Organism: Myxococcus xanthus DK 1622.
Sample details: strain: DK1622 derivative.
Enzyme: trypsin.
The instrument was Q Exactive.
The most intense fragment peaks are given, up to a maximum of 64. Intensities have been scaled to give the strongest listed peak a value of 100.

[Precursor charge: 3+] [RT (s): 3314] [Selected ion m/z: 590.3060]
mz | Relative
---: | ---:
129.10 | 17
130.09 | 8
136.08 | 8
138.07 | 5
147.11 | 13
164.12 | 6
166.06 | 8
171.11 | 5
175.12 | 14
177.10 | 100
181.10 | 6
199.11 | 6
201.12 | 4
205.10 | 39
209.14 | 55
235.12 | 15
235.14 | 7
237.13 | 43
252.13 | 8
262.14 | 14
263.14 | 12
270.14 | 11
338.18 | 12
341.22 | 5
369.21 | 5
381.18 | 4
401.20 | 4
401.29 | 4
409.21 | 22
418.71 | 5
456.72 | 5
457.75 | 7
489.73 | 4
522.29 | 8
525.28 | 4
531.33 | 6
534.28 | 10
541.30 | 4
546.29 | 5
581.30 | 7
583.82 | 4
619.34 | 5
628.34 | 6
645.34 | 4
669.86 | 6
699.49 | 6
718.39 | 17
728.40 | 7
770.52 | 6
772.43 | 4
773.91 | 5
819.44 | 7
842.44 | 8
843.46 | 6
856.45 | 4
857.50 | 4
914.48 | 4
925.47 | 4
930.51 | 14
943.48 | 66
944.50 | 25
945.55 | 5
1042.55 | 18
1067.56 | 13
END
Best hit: GFEPTAVHSAHLIFDK
How sure: moderate, 70%
Next best: GFEPTAVHSAHLLFDK (very weak, 30%)
Precursor neutral mass: 1767.896 Da
Labelled peaks for the first candidate: 129.10 y1-H2O; 130.09 y1-NH3; 147.11 y1; 177.10 a2; 205.10 b2; 252.13 internal PTA-H2O; 262.14 y2; 270.14 internal PTA; 369.21 internal PTAV; 409.21 y3; 522.29 y4; 525.28 y9-H2O++; 534.28 y9++; 583.82 y10++; 619.34 y11++; 669.86 y12++; 718.39 y13++; 772.43 y6; 773.91 y14-H2O++; 843.46 y7; 856.45 y15++; 930.51 y8; 1067.56 y9